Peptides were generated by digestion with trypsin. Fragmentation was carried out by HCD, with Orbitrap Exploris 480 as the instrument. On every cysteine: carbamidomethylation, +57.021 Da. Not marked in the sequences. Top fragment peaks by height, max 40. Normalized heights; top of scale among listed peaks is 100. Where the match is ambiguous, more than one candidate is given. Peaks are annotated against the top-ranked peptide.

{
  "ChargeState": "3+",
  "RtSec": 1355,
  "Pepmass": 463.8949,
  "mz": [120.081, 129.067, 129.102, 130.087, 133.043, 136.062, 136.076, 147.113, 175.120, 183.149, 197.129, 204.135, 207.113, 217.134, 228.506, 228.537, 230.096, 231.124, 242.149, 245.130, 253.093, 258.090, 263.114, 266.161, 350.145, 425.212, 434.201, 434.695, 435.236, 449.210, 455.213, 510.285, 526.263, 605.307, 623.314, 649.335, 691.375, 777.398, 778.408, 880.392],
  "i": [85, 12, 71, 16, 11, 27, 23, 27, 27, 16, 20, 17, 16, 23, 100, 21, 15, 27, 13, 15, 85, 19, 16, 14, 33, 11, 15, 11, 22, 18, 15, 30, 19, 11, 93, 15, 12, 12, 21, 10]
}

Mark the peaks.
y1 175.120; y3 425.212; y4 526.263; y5 623.314; y7 880.392; b2 266.161; b4 510.285; y5-18 605.307; imm(F) 120.081; imm(C(cam)) 133.043; imm(Y) 136.076

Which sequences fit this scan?
KHPFPCPTSYR [0.99]

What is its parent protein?
NADPH--cytochrome P450 reductase (POR, P16435), residues 358 to 368.

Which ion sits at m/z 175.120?
m/z: 175.120 | Ion: y1 | Description: the last residue (R), charge 1+

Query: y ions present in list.
y1, y3, y4, y5 and y7.

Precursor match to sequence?
Against the calculated m/z of 463.8959, the error is -2.2 ppm.